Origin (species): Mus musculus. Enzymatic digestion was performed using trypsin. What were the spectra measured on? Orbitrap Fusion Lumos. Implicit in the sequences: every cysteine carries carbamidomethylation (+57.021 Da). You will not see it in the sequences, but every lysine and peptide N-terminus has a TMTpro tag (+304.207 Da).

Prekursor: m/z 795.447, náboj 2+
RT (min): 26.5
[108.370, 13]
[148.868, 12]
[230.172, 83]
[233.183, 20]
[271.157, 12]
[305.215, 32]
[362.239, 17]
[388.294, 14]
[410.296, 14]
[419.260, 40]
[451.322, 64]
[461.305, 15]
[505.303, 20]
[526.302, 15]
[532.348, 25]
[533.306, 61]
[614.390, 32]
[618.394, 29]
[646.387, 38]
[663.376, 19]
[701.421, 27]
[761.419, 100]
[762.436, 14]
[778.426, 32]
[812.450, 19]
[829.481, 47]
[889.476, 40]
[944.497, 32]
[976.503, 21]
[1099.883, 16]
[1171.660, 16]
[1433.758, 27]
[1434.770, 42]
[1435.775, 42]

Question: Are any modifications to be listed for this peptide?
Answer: The answer is no.

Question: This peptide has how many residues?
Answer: 8 residues.

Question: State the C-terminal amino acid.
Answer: It is lysine (K).

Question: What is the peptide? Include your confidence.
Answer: NNIDQSYK - very strong, 99%

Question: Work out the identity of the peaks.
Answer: 451.322 (y1), 614.390 (y2), 701.421 (y3), 829.481 (y4), 944.497 (y5), 419.260 (b1), 533.306 (b2), 646.387 (b3), 761.419 (b4), 889.476 (b5), 976.503 (b6), 812.450 (y4-NH3), 505.303 (a2), 618.394 (a3), 305.215 (whole tag)

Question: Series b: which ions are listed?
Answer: b1, b2, b3, b4, b5 and b6.

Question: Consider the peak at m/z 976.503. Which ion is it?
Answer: m/z 976.503 corresponds to b6, i.e. the first 6 residues (NNIDQS), charge 1+.

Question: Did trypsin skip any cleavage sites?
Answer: Zero.